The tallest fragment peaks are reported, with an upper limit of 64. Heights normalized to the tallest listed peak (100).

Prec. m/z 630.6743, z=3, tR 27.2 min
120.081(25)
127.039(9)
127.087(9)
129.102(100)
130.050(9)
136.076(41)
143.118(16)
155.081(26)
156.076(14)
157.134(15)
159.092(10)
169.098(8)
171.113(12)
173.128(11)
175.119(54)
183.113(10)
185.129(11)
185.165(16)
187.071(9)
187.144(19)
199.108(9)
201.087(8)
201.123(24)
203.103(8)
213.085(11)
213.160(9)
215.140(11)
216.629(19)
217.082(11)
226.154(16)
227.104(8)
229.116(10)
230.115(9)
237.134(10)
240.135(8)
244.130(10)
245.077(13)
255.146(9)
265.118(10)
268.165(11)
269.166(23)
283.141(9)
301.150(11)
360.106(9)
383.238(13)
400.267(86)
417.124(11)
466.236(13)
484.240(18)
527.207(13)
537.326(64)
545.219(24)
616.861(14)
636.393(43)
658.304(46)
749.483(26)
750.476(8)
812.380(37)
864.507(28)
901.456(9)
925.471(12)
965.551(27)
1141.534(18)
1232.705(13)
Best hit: KGDEDIPGLTDIVHPKR 0.99
Share of listed intensity explained: 67%
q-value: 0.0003
Precursor neutral mass: 1889.001 Da
Order taken from the database: K1-D3, E4-D5, P7-G8, P15-K16
Ion assignments: y1 (175.119), y3 (400.267), y4 (537.326), y4²⁺ (269.166), y5 (636.393), y6 (749.483), y7 (864.507), y8 (965.551), y11 (1232.705), y11²⁺ (616.861), b3 (301.150), b5 (545.219), b6 (658.304), b8 (812.380), b9 (925.471), b11 (1141.534), y3-NH3 (383.238), b2-NH3 (169.098), b3-H2O (283.141), b5-H2O (527.207), int PG-CO (127.087), int GL-CO (143.118), int PG (155.081), int GL (171.113), int IV-CO (185.165), int LT-CO (187.144), int DI-CO (201.123), int IV (213.160), int LT (215.140), int TD (217.082), int PK (226.154), int DI (229.116), int VH (237.134), int DE (245.077), int IPG (268.165), int DED (360.106), int GDED (417.124), int PGLTD (484.240)

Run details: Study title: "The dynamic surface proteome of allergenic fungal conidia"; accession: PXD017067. The study profiles surface-exposed and secreted proteins of allergenic fungal conidia by trypsin shaving, comparing the Aspergillus fumigatus surface proteome across growth temperatures and germination stages, and extends the comparison to Alternaria alternata, Penicillium rubens and Cladosporium herbarum. Sample details: organism: Alternaria alternata; material: resting conidia. The enzyme used for digestion was trypsin. Recorded on Q Exactive.